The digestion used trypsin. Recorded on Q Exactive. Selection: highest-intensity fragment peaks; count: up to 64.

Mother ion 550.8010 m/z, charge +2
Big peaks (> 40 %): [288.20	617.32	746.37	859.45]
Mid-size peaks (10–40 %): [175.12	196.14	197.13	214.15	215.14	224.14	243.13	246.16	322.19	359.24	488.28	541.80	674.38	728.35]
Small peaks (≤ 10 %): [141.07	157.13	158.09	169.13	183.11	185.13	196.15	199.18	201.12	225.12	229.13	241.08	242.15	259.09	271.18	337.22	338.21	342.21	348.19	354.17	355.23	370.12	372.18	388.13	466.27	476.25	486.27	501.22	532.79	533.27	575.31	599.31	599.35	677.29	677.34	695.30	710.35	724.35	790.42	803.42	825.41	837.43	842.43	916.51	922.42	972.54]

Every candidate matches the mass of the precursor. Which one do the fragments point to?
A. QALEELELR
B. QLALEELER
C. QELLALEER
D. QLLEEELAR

Answer: D
Matched b and y ions: 3 for A, 4 for B, 3 for C and 10 for D.

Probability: 0.99
Explained peaks: y1 +R = 175.12, y2 +A = 246.16, y3 +L = 359.24, y4 +E = 488.28, y5 +E = 617.32, y6 +E = 746.37, y7 +L = 859.45, y8 +L = 972.54, b2 +QL = 242.15, b3 +L = 355.23, y1-NH3 = 158.09, y2-NH3 = 229.13, y3-NH3 = 342.21, y5-H2O = 599.31, y6-H2O = 728.35, y7-NH3 = 842.43, b2-H2O = 224.14, b2-NH3 = 225.12, b3-H2O = 337.22, b3-NH3 = 338.21, b4-H2O = 466.27, b6-H2O = 724.35, b7-H2O = 837.43, a2 = 214.15, parent-H2O²⁺ = 541.80, LA-CO internal = 157.13, LA internal = 185.13, LE-CO internal = 215.14, EE-H2O internal = 241.08, LE internal = 243.13, EE internal = 259.09, LEE-H2O internal = 354.17, EEE-H2O internal = 370.12, LEE internal = 372.18, EEE internal = 388.13, LEEE internal = 501.22
Likely also present: KAGTQIENIEEDFR (3+, m/z 550.61): y2 = 322.19, b5 = 486.27, b6 = 599.35, y5 = 695.30, y7 = 922.42